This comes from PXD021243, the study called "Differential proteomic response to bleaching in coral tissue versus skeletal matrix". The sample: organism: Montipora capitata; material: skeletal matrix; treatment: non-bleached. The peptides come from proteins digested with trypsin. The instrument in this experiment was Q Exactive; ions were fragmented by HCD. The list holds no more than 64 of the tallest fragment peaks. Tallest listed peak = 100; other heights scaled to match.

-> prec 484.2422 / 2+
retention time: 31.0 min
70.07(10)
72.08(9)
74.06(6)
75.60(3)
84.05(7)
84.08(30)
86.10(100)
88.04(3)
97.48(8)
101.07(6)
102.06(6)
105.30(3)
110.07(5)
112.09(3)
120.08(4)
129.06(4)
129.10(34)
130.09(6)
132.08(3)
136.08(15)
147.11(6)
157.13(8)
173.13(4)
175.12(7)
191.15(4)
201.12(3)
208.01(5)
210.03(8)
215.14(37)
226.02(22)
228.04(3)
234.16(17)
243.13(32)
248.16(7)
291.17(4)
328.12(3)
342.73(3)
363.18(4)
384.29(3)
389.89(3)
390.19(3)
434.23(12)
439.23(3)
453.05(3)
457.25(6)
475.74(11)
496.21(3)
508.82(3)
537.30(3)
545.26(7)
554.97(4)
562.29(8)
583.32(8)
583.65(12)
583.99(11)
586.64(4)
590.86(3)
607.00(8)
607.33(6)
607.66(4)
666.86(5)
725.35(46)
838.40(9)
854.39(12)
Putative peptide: LEYQGETK
Confidence: 99%
Modified residues: none | Explained intensity: 59% | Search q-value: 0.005 | Cleavage: one end was not made by the enzyme
Assignments: {"imm. T": 74.06, "imm. E-H2O": 84.05, "imm. K-NH3": 84.08, "imm. L/I": 86.10, "imm. Q": 101.07, "imm. E": 102.06, "y1-H2O": 129.10, "y1-NH3": 130.09, "imm. Y": 136.08, "y1": 147.11, "a2": 215.14, "b2": 243.13, "y2": 248.16, "y6²⁺": 363.18, "y4": 434.23, "y5-NH3": 545.26, "y5": 562.29, "y6": 725.35, "y7": 854.39}